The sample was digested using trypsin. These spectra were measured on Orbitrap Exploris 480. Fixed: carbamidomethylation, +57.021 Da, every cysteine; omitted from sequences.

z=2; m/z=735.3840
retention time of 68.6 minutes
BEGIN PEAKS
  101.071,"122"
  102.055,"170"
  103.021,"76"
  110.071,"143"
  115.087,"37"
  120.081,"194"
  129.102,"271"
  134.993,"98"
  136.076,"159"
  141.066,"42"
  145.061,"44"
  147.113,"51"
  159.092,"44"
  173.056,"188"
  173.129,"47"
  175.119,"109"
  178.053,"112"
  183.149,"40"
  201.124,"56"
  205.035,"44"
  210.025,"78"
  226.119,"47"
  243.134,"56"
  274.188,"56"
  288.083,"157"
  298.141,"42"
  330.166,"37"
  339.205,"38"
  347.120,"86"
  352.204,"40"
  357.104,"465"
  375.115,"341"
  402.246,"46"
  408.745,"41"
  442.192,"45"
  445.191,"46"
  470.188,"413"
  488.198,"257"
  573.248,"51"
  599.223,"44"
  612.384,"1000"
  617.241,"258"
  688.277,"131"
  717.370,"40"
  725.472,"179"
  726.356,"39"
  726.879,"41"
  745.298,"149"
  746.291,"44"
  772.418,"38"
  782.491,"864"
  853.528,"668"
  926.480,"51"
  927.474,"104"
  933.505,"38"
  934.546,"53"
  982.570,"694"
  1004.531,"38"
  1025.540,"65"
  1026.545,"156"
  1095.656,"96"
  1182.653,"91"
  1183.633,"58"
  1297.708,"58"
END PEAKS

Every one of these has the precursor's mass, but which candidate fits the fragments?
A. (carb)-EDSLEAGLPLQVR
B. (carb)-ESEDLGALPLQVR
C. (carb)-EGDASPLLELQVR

Answer: A
The b and y ions that match come to 17 for A, 10 for B and 5 for C.

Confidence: 90%
Annotation:
imm Q	101.071
imm E	102.055
a1	145.061
b1	173.056
internal SL-CO	173.129
y1	175.119
internal SL	201.124
internal LE	243.134
y2	274.188
b2	288.083
internal SLE	330.166
internal PLQ	339.205
a3	347.120
b3-H2O	357.104
b3	375.115
y3	402.246
internal DSLE	445.191
b4-H2O	470.188
b4	488.198
y5	612.384
b5	617.241
b6	688.277
y6	725.472
precursor-NH3++	726.879
b7	745.298
y7	782.491
y8	853.528
y9	982.570
y10	1095.656
y12	1297.708